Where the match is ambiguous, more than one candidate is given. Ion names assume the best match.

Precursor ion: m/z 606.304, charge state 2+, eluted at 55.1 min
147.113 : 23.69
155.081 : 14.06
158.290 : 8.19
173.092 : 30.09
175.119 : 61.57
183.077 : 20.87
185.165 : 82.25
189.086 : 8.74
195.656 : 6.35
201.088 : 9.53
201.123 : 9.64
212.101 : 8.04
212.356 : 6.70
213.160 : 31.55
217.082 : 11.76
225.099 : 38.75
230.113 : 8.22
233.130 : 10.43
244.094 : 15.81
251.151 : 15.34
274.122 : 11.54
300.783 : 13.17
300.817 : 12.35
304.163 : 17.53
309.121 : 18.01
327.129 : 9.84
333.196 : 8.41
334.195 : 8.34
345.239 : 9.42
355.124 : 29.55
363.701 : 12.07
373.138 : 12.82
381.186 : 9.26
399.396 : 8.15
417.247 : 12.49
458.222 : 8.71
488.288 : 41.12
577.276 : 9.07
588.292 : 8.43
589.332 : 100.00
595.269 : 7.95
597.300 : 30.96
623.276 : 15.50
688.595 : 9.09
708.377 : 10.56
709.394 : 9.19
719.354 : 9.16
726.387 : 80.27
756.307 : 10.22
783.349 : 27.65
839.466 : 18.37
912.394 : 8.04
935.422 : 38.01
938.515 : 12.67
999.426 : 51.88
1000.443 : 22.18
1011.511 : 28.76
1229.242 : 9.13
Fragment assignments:
ion	m/z
y(1)	175.119
y(2)	304.163
y(3)	417.247
y(4)	488.288
y(5)	589.332
y(6)	726.387
y(6)²⁺	363.701
y(7)	839.466
y(9)	1011.511
b(2)	201.088
b(4)	373.138
b(6)	623.276
y(6)-H2O	708.377
b(2)-H2O	183.077
b(4)-H2O	355.124
a(2)	173.092
a(3)	230.113
prec-H2O²⁺	597.300
internal AGD	244.094
internal LH	251.151
Best hit: EAGDLHTALER 0.99
Modifications: none
Theoretical neutral mass: 1210.5942 Da
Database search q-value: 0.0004
Measured neutral mass: 1210.593 Da
Peptide ends: one end was not made by the enzyme
Residues the ladder does not order: E1-A2, G3-D4

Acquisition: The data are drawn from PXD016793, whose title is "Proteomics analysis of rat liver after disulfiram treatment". organism=Rattus norvegicus. Proteolysis was carried out with trypsin. MS2 spectra: HCD, acquired on Q Exactive.